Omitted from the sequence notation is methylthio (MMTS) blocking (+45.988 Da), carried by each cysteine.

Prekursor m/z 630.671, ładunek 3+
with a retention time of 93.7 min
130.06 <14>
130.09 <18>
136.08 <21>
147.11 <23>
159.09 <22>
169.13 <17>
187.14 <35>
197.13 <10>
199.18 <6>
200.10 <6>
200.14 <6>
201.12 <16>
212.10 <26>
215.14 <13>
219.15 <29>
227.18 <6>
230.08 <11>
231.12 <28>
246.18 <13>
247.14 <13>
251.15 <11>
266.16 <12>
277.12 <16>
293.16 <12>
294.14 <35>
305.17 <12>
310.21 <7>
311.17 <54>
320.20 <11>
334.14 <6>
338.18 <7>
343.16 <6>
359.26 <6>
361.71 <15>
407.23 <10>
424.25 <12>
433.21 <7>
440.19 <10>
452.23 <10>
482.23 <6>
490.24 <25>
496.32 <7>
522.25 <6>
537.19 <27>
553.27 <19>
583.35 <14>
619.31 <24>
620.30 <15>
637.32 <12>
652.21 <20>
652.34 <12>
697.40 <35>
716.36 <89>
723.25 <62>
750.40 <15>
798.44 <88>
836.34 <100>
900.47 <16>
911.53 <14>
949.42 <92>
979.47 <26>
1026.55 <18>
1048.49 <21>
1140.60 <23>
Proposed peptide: KHGQWLNDLTNSHLVK, 99%
PTMs: none
Calculated mass: 1888.9908 Da
Share of listed intensity explained: 32%
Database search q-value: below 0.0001
Species: Saccharomyces cerevisiae
Measured neutral mass: 1888.991 Da
Labelled peaks:
ion	m/z
y7	798.44
y6	697.40
b8	979.47
b8^2+	490.24
b5-H2O	619.31
y1	147.11
y10	1140.60
immonium W	159.09
y9	1026.55
y1-NH3	130.09
b5-NH3	620.30
b6	750.40
y5	583.35
y8	911.53
y2	246.18
b5	637.32
b2	266.16
b3-H2O	305.17
internal TNSH	440.19
internal SHL	338.18
y4	496.32
y3	359.26
internal LND	343.16

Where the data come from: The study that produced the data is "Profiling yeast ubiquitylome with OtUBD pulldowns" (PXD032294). Organism of origin: Saccharomyces cerevisiae. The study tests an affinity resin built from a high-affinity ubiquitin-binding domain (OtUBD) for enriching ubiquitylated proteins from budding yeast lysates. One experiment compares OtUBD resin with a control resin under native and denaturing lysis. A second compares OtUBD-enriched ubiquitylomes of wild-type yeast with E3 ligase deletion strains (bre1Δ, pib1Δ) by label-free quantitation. Conditions of this sample: material: whole cell lysate, affinity pulldown eluate; medium: YPD; time: mid-exponential phase. The protease here was trypsin. MS used: Q Exactive.